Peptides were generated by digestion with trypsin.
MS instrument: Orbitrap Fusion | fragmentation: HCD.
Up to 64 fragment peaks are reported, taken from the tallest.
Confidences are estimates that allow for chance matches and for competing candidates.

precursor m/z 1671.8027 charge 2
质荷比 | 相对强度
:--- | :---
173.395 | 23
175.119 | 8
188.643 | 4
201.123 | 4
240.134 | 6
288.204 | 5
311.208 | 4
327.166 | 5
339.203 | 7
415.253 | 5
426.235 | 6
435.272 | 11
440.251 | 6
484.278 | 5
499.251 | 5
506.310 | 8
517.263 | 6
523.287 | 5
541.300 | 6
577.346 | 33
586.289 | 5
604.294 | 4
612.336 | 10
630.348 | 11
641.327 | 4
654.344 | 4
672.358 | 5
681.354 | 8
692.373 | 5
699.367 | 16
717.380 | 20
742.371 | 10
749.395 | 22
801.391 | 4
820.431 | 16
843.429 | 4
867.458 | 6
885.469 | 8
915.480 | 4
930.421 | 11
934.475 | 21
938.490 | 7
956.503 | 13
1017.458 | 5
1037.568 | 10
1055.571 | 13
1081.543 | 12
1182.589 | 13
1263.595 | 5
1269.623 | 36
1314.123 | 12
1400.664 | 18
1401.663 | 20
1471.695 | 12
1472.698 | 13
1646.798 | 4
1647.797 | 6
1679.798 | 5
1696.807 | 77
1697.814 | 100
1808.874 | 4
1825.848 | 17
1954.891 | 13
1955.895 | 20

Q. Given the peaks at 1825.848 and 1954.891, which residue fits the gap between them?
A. The residue mass of glutamate (E) is 129.043, which matches the gap of 129.043.

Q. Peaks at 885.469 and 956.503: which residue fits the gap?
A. gap=71.034; residue=alanine (A); residue mass=71.037

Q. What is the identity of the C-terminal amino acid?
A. Arginine, i.e. R.

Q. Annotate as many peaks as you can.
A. 175.119 [y1], 288.204 [y2], 435.272 [y3], 506.310 [y4], 577.346 [y5], 692.373 [y6], 749.395 [y7], 820.431 [y8], 934.475 [y9], 1081.543 [y10], 1182.589 [y11], 1269.623 [y12], 1400.664 [y13], 1471.695 [y14], 1696.807 [y16], 1825.848 [y17], 1954.891 [y18], 201.123 [b2], 415.253 [b4], 630.348 [b7], 717.380 [b8], 885.469 [b10], 956.503 [b11], 1055.571 [b12], 1646.798 [b17], 1679.798 [y16-NH3], 484.278 [b5-H2O], 541.300 [b6-H2O], 612.336 [b7-H2O], 699.367 [b8-H2O], 867.458 [b10-H2O], 938.490 [b11-H2O], 1037.568 [b12-H2O], 240.134 [int. PAA], 327.166 [int. ASPA], 339.203 [int. PAAV], 440.251 [int. PAAVT], 1401.663 [y13 iso1], 1472.698 [y14 iso1], 1647.797 [b17 iso1], 1697.814 [y16 iso1], 1955.895 [y18 iso1]

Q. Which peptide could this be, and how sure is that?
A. SLITSGASPAAVTTMEEPQAMSTFNAGDAAFLR
How sure: 99%

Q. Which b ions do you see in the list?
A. b2, b4, b7, b8, b10, b11, b12 and b17.